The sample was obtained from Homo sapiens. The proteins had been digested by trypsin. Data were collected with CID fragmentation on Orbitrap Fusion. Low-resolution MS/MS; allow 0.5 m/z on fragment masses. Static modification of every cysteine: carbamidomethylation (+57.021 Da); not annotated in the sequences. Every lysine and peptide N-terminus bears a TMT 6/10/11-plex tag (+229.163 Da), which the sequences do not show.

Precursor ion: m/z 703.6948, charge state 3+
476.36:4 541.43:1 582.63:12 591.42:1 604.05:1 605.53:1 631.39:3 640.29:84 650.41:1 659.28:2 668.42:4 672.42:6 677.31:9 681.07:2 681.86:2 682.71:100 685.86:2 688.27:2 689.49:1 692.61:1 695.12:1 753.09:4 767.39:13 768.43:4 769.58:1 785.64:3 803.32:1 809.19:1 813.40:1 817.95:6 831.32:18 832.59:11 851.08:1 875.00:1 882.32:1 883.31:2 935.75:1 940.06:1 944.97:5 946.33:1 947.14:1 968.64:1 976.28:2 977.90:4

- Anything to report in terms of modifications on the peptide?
  Yes. Present: oxidation on M11.

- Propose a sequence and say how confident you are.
  MDTNKDDPELM(+15.99)LGR (almost certain)

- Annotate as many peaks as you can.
  831.32 (y7), 767.39 (y11^2), 476.36 (b2), 582.63 (b6^2), 640.29 (b7^2), 688.27 (b8^2), 753.09 (b9^2)

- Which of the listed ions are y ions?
  y7 and y11.

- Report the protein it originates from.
  Serine/threonine-protein kinase mTOR (MTOR, P42345), residues 1467 to 1480.

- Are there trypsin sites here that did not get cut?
  Missed cleavage count: 1; located after K5.